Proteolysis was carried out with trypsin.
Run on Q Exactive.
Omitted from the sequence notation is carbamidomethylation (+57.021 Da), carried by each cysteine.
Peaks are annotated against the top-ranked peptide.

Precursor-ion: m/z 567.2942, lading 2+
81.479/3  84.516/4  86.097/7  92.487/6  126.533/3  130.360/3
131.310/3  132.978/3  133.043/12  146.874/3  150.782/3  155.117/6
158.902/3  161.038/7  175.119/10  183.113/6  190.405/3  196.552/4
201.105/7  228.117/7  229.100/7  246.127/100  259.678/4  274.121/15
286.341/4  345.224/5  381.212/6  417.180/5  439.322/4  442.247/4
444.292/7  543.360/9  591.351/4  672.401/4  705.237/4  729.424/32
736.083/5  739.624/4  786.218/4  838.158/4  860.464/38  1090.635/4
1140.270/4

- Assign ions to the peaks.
  y1 (175.119) | y3 (345.224) | y4 (444.292) | y5 (543.360) | y6 (672.401) | y7 (729.424) | y8 (860.464) | b2 (274.121) | a1 (133.043) | a2 (246.127) | internal MGEV (417.180) | imm(L/I) (86.097)

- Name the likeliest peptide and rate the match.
  CIMGEVVAVR
Match probability: 99%

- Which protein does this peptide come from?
  Cellular retinoic acid-binding protein 1 (fabp4a, A0A671U0W9), residues 119 to 128.

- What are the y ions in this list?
  y1, y3, y4, y5, y6, y7 and y8.

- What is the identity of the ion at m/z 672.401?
  m/z 672.401 corresponds to y6, i.e. the last 6 residues (EVVAVR), charge 1+.